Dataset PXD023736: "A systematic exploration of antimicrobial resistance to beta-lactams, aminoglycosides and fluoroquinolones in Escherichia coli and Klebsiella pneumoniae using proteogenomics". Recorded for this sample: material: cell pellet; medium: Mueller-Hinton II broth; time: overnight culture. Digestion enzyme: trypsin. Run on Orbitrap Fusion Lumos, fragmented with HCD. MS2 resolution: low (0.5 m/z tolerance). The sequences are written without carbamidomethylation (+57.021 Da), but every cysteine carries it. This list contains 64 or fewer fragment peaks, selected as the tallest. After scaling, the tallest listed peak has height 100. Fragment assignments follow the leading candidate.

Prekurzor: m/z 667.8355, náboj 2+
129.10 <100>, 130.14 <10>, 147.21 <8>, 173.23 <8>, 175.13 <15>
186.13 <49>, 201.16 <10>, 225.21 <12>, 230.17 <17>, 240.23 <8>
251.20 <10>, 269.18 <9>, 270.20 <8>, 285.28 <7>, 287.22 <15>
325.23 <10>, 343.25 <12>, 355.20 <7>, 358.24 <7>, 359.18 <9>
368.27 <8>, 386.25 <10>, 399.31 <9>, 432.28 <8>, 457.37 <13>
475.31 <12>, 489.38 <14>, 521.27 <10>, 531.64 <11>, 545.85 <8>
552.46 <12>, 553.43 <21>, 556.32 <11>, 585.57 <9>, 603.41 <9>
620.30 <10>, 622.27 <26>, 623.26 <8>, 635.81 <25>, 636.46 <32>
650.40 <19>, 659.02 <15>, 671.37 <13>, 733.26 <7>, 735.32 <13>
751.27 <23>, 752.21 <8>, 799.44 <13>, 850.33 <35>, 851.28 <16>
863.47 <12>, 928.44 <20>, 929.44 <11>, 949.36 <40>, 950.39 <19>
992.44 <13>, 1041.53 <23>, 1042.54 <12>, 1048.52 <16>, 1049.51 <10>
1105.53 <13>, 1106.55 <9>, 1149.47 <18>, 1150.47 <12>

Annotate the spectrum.
| m/z | ion |
|---|---|
| 129.10 | y_1-H2O |
| 186.13 | b_2 |
| 949.36 | y_8 |
| 850.33 | y_7 |
| 622.27 | y_5 |
| 751.27 | y_6 |
| 1041.53 | b_10-H2O |
| 950.39 | y_8+i |
| 1149.47 | y_10 |
| 1048.52 | y_9 |
| 851.28 | y_7+i |
| 659.02 | prec-H2O²⁺ |
| 287.22 | b_3 |
| 1042.54 | b_10-H2O+i |
| 475.31 | y_8²⁺ |
| 1150.47 | y_10+i |
| 386.25 | b_4 |
| 1049.51 | y_9+i |
| 269.18 | b_3-H2O |
| 623.26 | y_5+i |
| 147.21 | y_1 |
| 752.21 | y_6+i |
| 368.27 | b_4-H2O |
| 733.26 | y_6-H2O |
| 358.24 | a_4 |

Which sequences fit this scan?
GKTVVVEGCEEK
Match confidence: firm, 99%
Also possible: none

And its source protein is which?
Putative selenoprotein YdfZ (ydfZ, P64465), residues 44 to 55.